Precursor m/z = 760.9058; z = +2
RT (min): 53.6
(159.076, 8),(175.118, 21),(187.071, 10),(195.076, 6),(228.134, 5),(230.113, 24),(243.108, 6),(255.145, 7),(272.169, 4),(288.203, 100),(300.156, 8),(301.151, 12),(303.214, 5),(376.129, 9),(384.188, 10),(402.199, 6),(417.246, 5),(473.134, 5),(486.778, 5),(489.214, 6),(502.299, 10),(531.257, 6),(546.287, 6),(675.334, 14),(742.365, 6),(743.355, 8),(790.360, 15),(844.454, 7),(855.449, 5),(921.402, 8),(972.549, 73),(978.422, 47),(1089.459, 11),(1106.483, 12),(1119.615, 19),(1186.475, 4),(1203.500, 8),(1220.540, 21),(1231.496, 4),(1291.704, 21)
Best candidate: TQATFPISSLGDRK
Conf.: good
Chemical formula: C66H109N19O22
Error: -1.6 ppm
Bonds covered: 5 of 13
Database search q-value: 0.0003
Source protein: Protein 4.2 (EPB42, P16452)
Residues: 75-88
Observed mass: 1519.797 Da
Order not shown by the fragments: T1-Q2, P6-D12, R13-K14
Assignments: 230.113: b2 | 301.151: b3 | 303.214: y2 | 384.188: b4-18 | 402.199: b4 | 486.778: y9^2 | 531.257: b5-18 | 972.549: y9 | 1119.615: y10 | 1291.704: y12
Further peaks fit a co-eluting peptide: DAINQGMDEELER, 2+, precursor 760.34. Ions: 175.118: y1 | 187.071: b2 | 300.156: b3 | 417.246: y3 | 546.287: y4 | 675.334: y5 | 790.360: y6 | 921.402: y7 | 978.422: y8 | 1106.483: y9

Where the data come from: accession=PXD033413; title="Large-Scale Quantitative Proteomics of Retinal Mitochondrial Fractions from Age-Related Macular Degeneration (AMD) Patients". Species: Homo sapiens. Sample conditions: material: retinal pigment epithelium, organelle-enriched fraction; clinical group: no AMD (Minnesota Grading System stage 1). Digestion: trypsin. Acquisition was done on Orbitrap Fusion Lumos.